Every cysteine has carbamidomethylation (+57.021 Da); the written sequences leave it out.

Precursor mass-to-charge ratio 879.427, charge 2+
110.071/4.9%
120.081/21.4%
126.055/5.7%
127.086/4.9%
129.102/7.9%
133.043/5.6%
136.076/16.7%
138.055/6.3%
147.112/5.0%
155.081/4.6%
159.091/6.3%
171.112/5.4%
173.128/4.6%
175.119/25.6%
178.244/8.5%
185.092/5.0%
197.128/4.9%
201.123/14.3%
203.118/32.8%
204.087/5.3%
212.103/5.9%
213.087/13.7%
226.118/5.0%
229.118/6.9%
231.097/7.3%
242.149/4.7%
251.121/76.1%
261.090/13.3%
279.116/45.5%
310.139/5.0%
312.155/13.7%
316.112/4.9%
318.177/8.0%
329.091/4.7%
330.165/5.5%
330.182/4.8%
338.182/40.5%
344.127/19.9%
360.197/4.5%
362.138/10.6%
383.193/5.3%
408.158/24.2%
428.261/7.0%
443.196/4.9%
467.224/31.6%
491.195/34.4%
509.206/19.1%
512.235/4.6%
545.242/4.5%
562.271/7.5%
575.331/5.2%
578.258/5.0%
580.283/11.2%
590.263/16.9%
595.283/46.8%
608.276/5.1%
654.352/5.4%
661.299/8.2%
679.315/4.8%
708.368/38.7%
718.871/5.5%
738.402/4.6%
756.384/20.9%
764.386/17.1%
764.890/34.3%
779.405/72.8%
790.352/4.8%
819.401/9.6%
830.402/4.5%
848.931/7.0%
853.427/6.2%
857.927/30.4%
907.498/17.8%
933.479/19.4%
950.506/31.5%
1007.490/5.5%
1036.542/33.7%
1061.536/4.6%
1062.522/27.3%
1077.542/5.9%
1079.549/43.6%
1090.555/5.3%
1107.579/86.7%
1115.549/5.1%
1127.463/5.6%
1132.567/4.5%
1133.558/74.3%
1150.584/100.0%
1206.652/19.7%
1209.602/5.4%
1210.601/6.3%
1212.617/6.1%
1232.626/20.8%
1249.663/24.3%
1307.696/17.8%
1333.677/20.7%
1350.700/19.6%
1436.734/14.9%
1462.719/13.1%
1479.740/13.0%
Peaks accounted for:
F immonium	120.081
Y immonium	136.076
internal VA	171.112
internal TV-CO	173.128
y1	175.119
internal TV	201.123
internal ET-H2O	213.087
internal ET	231.097
internal LQ	242.149
a2	251.121
internal ME	261.090
b2	279.116
internal ETV-H2O	312.155
internal ETV	330.165
y2	338.182
internal MET-H2O	344.127
internal MET	362.138
b3	408.158
y3	467.224
b4-H2O	491.195
b4	509.206
y4-NH3	578.258
a5	580.283
b5-H2O	590.263
y4	595.283
b5	608.276
b6-H2O	661.299
b6	679.315
y5	708.368
y6	779.405
y7-NH3	933.479
y7	950.506
y8-H2O	1061.536
y8-NH3	1062.522
y8	1079.549
y9-H2O	1132.567
y9-NH3	1133.558
y9	1150.584
y10-NH3	1232.626
y10	1249.663
y11-NH3	1333.677
y11	1350.700
y12-NH3	1462.719
y12	1479.740
Suggested sequence: FMETVAEK[+43.0058]ALQEYR (0.90)
Mods: carbamylation on K8 | Chemical formula: C77H120N20O25S | Monoisotopic mass: 1756.8454 Da | Explained intensity: 65% | Bonds covered: 12 of 13 | Source protein: Clusterin (CLU, P10909) | Location: 430-443 | Species: Homo sapiens | Residues the ladder does not order: F1-M2

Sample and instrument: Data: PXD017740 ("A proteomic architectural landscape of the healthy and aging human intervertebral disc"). Organism(s): Homo sapiens. Spatial proteomics of human lumbar intervertebral discs from a young and an aged cadaver, sampling 11 locations (outer and inner annulus fibrosus, nucleus pulposus and transition zone) across three disc levels to build a reference proteome and describe age-related changes. The sample: material: intervertebral disc; extract: 4M guanidine hydrochloride extract, tryptic peptides; fraction: high pH reversed-phase fraction 2. The peptides result from digestion with trypsin. Peptides were fragmented with HCD and the spectra were recorded on Orbitrap Fusion Lumos.